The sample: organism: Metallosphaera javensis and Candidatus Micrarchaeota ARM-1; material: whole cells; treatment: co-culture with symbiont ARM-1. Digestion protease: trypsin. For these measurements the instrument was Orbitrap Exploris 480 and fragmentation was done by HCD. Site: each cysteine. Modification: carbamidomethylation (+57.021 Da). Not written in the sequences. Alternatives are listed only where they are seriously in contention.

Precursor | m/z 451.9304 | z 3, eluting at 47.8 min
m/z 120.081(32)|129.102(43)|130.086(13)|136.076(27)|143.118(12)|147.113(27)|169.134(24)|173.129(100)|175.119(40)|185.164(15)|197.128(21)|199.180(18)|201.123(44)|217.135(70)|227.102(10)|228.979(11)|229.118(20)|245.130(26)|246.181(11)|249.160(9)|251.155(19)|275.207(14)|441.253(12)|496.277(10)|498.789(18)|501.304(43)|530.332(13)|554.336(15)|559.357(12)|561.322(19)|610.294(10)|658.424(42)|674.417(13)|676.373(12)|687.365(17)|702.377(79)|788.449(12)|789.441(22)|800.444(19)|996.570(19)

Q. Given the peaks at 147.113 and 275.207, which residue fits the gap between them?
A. The spacing of 128.094 matches lysine (K), whose residue mass is 128.095.

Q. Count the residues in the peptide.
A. The peptide is 12 residues long.

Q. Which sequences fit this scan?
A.
1. IPFPVIADPEKK (very strong)

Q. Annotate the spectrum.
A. {"120.081": "immonium F", "129.102": "y1-H2O", "130.086": "y1-NH3", "147.113": "y1", "251.155": "y4^2+", "275.207": "y2", "441.253": "y8-H2O^2+", "496.277": "int. PVIAD", "498.789": "y9^2+", "501.304": "y4", "554.336": "b5", "687.365": "y6", "800.444": "y7", "996.570": "y9"}

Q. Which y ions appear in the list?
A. y1, y2, y4, y6, y7 and y9.